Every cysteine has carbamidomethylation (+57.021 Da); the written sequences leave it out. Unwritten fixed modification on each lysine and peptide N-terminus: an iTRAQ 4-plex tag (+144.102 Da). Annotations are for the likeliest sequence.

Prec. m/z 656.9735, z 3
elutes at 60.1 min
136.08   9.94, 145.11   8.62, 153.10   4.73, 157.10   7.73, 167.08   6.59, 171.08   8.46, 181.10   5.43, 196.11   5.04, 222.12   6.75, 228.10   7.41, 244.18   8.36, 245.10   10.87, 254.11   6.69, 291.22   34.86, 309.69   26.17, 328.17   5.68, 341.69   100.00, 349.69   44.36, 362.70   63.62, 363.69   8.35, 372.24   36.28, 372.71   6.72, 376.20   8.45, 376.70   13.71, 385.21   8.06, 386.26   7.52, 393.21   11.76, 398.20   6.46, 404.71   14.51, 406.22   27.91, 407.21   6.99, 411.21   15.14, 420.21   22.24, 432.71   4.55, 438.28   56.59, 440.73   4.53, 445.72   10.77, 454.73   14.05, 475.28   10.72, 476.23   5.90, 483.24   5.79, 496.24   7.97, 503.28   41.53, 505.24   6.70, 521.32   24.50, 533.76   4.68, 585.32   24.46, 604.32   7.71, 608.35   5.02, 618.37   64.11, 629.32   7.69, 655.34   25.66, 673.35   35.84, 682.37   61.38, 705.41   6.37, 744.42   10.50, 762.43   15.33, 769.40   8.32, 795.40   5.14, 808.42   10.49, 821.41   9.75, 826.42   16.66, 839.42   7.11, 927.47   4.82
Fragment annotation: y1 291.22 | y2 438.28 | y3 585.32 | y4 682.37 | y4^2 341.69 | y5 769.40 | y5^2 385.21 | y6 826.42 | y7 927.47 | b1 244.18 | b2 372.24 | b3 503.28 | b4 604.32 | y3-64 521.32 | y4-64 618.37 | y4-64^2 309.69 | y5-64 705.41 | y5-18^2 376.20 | y6-64 762.43 | y6-18 808.42 | y6-18^2 404.71 | b5-98 673.35 | a3 475.28 | internal PM(+15.99) 245.10 | cleaved tag 145.11
Peptide: VQMTS(+79.97)PSSTGSPM(+15.99)FK
How sure: probable
Alternative assignments: -
Modified residues: phosphorylation on S5 and oxidation on M13
Formula: C75[13C]6H134N19[15N]2O29PS2
Theoretical neutral mass: 1967.8977 Da
Precursor error: +0.5 ppm
Matched intensity: 59%
From protein: Nuclear pore complex protein Nup153 (NUP153, P49790)
Organism: Homo sapiens
Precursor neutral mass: 1967.899 Da
Order not fixed by the main ion series: S5-S8

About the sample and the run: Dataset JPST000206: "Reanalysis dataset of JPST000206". The analysed material came from Homo sapiens. Sample details: strain: HCT116; material: cells; extract: IMAC phosphopeptide enrichment; itraq mix: metastatic clone (116, 117) and non-metastatic parent clone (114, 115). Proteins were digested with trypsin. Which instrument? LTQ Orbitrap Velos.